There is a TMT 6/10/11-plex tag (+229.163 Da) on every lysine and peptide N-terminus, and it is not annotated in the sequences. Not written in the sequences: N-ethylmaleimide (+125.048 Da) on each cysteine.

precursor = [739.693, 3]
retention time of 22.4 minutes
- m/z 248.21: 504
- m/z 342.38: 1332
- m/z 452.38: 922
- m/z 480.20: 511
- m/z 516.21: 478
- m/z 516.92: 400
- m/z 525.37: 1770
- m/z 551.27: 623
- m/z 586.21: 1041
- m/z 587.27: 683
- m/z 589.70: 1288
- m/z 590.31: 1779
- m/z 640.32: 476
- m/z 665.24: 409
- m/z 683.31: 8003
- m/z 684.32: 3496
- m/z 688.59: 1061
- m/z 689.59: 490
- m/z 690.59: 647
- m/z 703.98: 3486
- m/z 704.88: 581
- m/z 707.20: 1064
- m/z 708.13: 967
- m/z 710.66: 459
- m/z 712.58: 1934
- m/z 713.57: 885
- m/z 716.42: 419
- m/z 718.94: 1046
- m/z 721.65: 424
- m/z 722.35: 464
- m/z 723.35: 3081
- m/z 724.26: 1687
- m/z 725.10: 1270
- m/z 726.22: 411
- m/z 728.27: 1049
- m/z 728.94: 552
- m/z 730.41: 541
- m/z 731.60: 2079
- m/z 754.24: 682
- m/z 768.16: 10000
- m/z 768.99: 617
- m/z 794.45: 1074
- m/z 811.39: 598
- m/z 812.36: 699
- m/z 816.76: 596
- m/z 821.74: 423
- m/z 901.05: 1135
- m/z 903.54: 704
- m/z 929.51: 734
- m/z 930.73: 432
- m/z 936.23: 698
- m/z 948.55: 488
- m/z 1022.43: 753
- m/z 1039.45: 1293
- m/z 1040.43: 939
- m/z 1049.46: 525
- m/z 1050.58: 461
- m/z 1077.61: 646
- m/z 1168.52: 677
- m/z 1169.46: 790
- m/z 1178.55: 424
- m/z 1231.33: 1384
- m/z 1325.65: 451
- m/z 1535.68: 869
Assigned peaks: b10++ = 768.16, y7+ = 683.31, y7+ 13C = 684.32, b9++ = 703.98, b4+ = 723.35, b7++ = 525.37, b4+ 13C = 724.26, y7++ = 342.38, y9+ = 1039.45, b8++ = 589.70, y6+ = 586.21, y9+ 13C = 1040.43, a2+ or b6-H2O++ = 452.38, b6-H2O+ = 903.54, b14++ = 936.23, y10+ = 1168.52, y8+ = 811.39, b7+ = 1049.46, b2+ = 480.20, b8+ = 1178.55, y7-H2O+ = 665.24
Candidate: LHQDPTQECQPPAAGDR 0.99
PTMs: only the fixed ones
Monoisotopic mass: 2216.0483 Da
Matched intensity: 56%
Backbone bonds with an ion: 8 of 16
Observed mass: 2216.057 Da

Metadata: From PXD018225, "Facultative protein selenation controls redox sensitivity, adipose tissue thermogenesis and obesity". The sample was prepared from Mus musculus. The protein sample was treated with trypsin for digestion. The instrument in this experiment was LTQ Orbitrap Velos; ions were fragmented by CID. Fragment tolerance: 0.5 m/z.